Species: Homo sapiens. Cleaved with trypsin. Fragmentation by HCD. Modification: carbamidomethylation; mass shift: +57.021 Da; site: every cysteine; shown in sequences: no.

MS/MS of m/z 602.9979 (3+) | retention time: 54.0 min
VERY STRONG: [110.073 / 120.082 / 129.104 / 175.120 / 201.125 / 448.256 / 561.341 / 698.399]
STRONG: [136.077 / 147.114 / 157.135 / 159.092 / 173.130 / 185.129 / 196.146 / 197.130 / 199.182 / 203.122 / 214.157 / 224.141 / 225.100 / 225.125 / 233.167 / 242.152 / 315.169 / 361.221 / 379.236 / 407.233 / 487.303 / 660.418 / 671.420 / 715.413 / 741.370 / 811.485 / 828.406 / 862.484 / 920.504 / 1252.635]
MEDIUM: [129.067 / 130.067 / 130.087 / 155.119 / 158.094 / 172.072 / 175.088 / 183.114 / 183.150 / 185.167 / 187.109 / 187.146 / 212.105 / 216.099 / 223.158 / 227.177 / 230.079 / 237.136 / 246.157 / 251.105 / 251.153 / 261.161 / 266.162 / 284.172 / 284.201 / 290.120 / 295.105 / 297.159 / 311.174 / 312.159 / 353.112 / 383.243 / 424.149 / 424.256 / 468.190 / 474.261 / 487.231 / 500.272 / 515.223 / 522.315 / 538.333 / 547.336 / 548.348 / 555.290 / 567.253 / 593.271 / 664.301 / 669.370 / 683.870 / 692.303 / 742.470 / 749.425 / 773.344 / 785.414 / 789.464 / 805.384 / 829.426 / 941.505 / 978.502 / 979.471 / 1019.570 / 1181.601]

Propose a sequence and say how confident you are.
(-17.03)-QLSLLANGSELHISSVR (confidence 99%)

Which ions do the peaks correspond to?
110.07 (Imm-H) | 158.09 (y1-NH3) | 175.12 (y1) | 197.13 (a2) | 225.13 (b2) | 312.16 (b3) | 361.22 (y3) | 407.23 (b4-H2O) | 448.26 (y4) | 538.33 (b5) | 561.34 (y5) | 698.40 (y6) | 811.49 (y7) | 978.50 (b10-H2O) | 1181.60 (y11-NH3) | 1252.64 (y12-NH3)

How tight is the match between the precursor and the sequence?
The mass error is +4.6 ppm, as the calculated m/z is 602.9951.

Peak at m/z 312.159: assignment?
m/z 312.159 is assigned as b3, that is, the first 3 residues (QLS), charge 1+.

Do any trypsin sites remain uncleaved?
No.

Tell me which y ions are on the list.
y1, y3, y4, y5, y6 and y7.